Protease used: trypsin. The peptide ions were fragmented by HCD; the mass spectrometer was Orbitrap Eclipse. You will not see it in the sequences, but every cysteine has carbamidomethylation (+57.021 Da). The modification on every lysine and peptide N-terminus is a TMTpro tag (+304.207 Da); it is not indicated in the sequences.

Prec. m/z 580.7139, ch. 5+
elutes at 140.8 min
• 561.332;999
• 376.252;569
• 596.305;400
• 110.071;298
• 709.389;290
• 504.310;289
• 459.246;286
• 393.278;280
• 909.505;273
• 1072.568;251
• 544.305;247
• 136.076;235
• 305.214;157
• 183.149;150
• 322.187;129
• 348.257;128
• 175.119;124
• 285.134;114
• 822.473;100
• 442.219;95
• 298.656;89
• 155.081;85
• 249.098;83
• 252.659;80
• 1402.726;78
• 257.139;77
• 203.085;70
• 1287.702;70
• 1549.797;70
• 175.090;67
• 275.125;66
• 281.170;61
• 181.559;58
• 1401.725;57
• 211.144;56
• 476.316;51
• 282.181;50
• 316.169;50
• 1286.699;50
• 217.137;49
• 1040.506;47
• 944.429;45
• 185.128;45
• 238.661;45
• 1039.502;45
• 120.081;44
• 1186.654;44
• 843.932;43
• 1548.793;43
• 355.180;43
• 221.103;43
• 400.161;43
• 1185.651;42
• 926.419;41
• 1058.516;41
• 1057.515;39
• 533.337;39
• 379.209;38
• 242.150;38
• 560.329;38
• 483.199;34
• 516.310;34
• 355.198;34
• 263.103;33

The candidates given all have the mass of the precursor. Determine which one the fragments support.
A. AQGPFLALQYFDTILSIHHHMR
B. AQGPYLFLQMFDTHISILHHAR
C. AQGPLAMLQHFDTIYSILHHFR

Choice C (AQGPLAMLQHFDTIYSILHHFR). In terms of matched b and y ions, the counts are 4 for A, 4 for B and 17 for C.

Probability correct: 99%
Fragment assignments: 175.12 -> y1 +R, 322.19 -> y2 +F, 459.25 -> y3 +H, 596.31 -> y4 +H, 298.66 -> y4 2+, 709.39 -> y5 +L, 355.20 -> y5 2+, 822.47 -> y6 +I, 909.51 -> y7 +S, 1072.57 -> y8 +Y, 1185.65 -> y9 +I, 1286.70 -> y10 +T, 1401.73 -> y11 +D, 1548.79 -> y12 +F, 376.25 -> b1 +A, 504.31 -> b2 +Q, 561.33 -> b3 +G, 442.22 -> y3-NH3, 544.31 -> b3-NH3, 348.26 -> a1, 476.32 -> a2, 533.34 -> a3, 155.08 -> GP internal, 175.09 -> AM-CO internal, 183.15 -> PL-CO internal, 185.13 -> LA internal, 203.09 -> AM internal, 211.14 -> PL internal, 242.15 -> LQ internal, 257.14 -> HF-CO internal, 263.10 -> FD internal, 275.13 -> HH internal, 282.18 -> PLA internal, 285.13 -> HF internal, 316.17 -> LAM internal, 379.21 -> LQH internal, 400.16 -> HFD internal, 110.07 -> H immonium, 120.08 -> F immonium, 136.08 -> Y immonium, 305.21 -> whole tag, 1186.65 -> y9 13C, 1287.70 -> y10 13C, 1402.73 -> y11 13C, 1549.80 -> y12 13C